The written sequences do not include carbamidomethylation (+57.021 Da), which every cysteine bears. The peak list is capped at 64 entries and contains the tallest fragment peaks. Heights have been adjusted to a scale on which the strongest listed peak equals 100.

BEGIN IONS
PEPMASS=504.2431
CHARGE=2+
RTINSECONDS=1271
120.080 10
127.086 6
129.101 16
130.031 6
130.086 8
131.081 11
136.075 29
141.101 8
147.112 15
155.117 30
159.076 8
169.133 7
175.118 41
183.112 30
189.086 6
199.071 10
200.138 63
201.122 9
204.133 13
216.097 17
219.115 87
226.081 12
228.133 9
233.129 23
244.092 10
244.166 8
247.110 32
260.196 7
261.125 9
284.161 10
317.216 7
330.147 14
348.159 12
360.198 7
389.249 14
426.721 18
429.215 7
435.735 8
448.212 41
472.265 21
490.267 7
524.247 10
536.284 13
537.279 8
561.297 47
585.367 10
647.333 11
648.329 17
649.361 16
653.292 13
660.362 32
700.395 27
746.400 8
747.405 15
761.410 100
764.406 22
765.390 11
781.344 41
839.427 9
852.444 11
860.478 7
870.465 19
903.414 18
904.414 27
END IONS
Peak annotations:
175.118 y1
700.395 y6-CH4SO
216.097 a2
649.361 y5
389.249 y3
536.284 y4
226.081 b2-H2O
585.367 y5-CH4SO
244.092 b2
Candidate: NEDLM[+15.9949]TLR [90%]
Modifications: oxidation on M5
Elemental formula: C40H70N12O16S
Error: -3.7 ppm
Explained intensity: 13%
Backbone bonds with an ion: 5 of 7
Order not shown by the fragments: N1-E2, T6-L7

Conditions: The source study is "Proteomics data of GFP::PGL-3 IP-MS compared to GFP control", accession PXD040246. Biological source: Caenorhabditis elegans. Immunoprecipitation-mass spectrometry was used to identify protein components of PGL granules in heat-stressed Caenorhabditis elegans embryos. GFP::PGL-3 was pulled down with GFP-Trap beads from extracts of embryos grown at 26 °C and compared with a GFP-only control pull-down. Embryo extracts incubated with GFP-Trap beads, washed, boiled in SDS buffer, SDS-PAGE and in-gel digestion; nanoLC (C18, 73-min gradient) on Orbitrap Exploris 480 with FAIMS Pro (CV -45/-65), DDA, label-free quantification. Sample details: material: embryos; treatment: heat stress (26 °C); extract: GFP-Trap immunoprecipitation. Enzyme used for proteolysis: trypsin. Spectra from Orbitrap Exploris 480, fragmentation method HCD.